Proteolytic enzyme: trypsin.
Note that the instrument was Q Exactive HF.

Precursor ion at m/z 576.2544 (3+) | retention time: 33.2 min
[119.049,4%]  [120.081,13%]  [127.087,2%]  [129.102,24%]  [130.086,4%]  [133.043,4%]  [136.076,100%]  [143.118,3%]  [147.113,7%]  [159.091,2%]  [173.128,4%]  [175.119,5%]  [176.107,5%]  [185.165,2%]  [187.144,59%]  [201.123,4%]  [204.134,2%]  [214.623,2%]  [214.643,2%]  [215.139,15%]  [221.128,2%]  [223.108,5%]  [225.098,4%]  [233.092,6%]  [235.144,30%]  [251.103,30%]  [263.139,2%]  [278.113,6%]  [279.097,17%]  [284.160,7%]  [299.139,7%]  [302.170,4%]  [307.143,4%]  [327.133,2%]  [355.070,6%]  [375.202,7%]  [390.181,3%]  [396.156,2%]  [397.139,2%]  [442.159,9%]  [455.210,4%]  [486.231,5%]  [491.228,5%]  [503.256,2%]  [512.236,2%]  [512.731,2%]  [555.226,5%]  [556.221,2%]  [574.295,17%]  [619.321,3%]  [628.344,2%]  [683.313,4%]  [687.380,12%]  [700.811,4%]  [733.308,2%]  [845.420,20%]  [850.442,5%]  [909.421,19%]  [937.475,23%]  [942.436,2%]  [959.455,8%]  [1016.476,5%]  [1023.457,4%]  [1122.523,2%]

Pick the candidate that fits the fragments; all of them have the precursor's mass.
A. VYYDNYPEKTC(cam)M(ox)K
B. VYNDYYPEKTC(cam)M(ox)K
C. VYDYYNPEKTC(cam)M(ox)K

Answer: C

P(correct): 0.99
Fragment assignments:
- y1 +K, 147.11
- y4 +TC(cam)M(ox), 555.23
- y4 2+, 278.11
- y5 +K, 683.31
- y7 +PE, 909.42
- y7 2+, 455.21
- y8 +N, 1023.46
- y8 2+, 512.24
- b2 +VY, 263.14
- y1-H2O, 129.10
- y1-NH3, 130.09
- y3-CH4SO, 390.18
- y4-CH4SO, 491.23
- y5-CH4SO, 619.32
- y7-CH4SO, 845.42
- y8-CH4SO, 959.46
- y9-CH4SO, 1122.52
- a2, 235.14
- internal-YDY, 442.16
- imm C(cam), 133.04
- imm Y, 136.08
Probable co-eluting peptide: TLSYIAQNNK (2+), giving b2 215.14, b3 302.17, y4 503.26, y5 574.30, y6 687.38, y7 850.44, y8 937.48